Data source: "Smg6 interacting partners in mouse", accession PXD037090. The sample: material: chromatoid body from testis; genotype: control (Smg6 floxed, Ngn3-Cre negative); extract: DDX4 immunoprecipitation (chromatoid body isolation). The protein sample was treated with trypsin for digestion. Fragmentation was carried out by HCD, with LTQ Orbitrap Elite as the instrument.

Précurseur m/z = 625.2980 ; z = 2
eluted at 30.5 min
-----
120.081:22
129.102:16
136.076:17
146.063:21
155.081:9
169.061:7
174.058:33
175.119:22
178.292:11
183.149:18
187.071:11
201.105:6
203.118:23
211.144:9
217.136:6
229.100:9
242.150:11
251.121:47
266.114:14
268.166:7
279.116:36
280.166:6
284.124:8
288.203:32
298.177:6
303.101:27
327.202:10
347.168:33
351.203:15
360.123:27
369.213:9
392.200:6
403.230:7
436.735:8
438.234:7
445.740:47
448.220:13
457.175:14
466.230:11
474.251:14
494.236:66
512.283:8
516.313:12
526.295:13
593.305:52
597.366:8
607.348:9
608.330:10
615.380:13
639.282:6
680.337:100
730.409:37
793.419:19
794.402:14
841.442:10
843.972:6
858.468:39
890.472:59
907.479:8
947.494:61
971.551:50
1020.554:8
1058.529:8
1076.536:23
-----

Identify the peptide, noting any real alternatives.
[+42.0106]-MEGPLSVFGDR
Certainty: 99%

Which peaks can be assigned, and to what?
175.119 -> y(1) | 347.168 -> y(3) | 494.236 -> y(4) | 593.305 -> y(5) | 680.337 -> y(6) | 793.419 -> y(7) | 890.472 -> y(8) | 445.740 -> y(8)^2+ | 947.494 -> y(9) | 474.251 -> y(9)^2+ | 1076.536 -> y(10) | 174.058 -> b(1) | 303.101 -> b(2) | 360.123 -> b(3) | 457.175 -> b(4) | 436.735 -> y(8)-H2O^2+ | 1058.529 -> y(10)-H2O | 639.282 -> b(6)-H2O | 146.063 -> a(1) | 155.081 -> GP internal | 169.061 -> EG-H2O internal | 183.149 -> PL-CO internal | 187.071 -> EG internal | 211.144 -> PL internal | 266.114 -> EGP-H2O internal | 268.166 -> GPL internal | 280.166 -> PLS-H2O internal | 284.124 -> EGP internal | 298.177 -> PLS internal | 120.081 -> immonium F

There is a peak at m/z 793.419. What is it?
m/z 793.419 is identified as y(7), representing the last 7 residues (LSVFGDR), charge 1+.

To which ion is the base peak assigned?
The ion observed at m/z 680.337 is y(6). It represents the last 6 residues (SVFGDR), charge 1+.

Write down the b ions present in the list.
b1, b2, b3 and b4.

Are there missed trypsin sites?
Missed sites: 0.